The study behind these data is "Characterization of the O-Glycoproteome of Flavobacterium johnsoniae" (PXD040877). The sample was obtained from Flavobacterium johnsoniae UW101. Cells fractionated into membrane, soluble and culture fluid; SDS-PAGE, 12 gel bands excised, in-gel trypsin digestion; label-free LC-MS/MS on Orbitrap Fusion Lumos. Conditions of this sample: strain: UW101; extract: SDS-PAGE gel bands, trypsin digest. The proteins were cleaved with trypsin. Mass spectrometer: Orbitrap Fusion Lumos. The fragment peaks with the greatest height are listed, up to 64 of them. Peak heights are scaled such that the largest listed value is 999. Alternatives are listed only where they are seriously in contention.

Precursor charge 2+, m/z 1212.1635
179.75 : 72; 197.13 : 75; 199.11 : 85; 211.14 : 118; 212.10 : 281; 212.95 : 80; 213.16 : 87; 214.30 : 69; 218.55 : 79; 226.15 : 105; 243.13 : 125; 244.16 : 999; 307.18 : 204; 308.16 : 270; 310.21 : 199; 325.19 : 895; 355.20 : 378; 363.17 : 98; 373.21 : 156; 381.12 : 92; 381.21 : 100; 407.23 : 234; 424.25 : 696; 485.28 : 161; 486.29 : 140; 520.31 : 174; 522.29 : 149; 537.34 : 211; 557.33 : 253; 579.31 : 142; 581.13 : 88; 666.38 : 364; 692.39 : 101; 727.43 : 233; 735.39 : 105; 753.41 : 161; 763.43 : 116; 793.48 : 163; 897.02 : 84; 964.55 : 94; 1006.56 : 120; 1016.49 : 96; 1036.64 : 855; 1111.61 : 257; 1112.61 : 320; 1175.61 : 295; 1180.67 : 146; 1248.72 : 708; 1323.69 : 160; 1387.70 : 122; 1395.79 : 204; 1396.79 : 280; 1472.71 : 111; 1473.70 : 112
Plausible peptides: {"NPIVLESM[Oxidation]KFPDPVIGIAIEPK": "confident, 99%"}
Mods: oxidation on M8; Chemical formula: C112H183N25O32S; Monoisotopic mass: 2422.3182 Da; Mass error: -2.4 ppm; Backbone bonds with an ion: 14 of 21; Order not shown by the fragments: N1-P2, M8-K9, P11-D12, P13-I15, G16-I17, P21-K22
What each peak is:
179.75 : 72 [none]; 197.13 : 75 [internal PV]; 199.11 : 85 [none]; 211.14 : 118 [internal PI]; 212.10 : 281 [b2]; 212.95 : 80 [none]; 213.16 : 87 [internal IV]; 214.30 : 69 [none]; 218.55 : 79 [none]; 226.15 : 105 [y2-H2O]; 243.13 : 125 [internal LE]; 244.16 : 999 [y2]; 307.18 : 204 [b3-H2O]; 308.16 : 270 [b3-NH3]; 310.21 : 199 [internal PIV]; 325.19 : 895 [b3]; 355.20 : 378 [y3-H2O]; 363.17 : 98 [internal SM[Oxidation]K]; 373.21 : 156 [y3]; 381.12 : 92 [none]; 381.21 : 100 [none]; 407.23 : 234 [b4-NH3]; 424.25 : 696 [b4]; 485.28 : 161 [none]; 486.29 : 140 [y4]; 520.31 : 174 [b5-NH3]; 522.29 : 149 [internal PDPVI]; 537.34 : 211 [b5]; 557.33 : 253 [y5]; 579.31 : 142 [internal PDPVIG]; 581.13 : 88 [none]; 666.38 : 364 [b6]; 692.39 : 101 [none]; 727.43 : 233 [y7]; 735.39 : 105 [none]; 753.41 : 161 [b7]; 763.43 : 116 [none]; 793.48 : 163 [none]; 897.02 : 84 [none]; 964.55 : 94 [b9-CH4SO]; 1006.56 : 120 [none]; 1016.49 : 96 [none]; 1036.64 : 855 [y10]; 1111.61 : 257 [b10-CH4SO]; 1112.61 : 320 [b10-CH4SO iso1]; 1175.61 : 295 [b10]; 1180.67 : 146 [none]; 1248.72 : 708 [y12]; 1323.69 : 160 [b12-CH4SO]; 1387.70 : 122 [b12]; 1395.79 : 204 [y13]; 1396.79 : 280 [y13 iso1]; 1472.71 : 111 [none]; 1473.70 : 112 [none]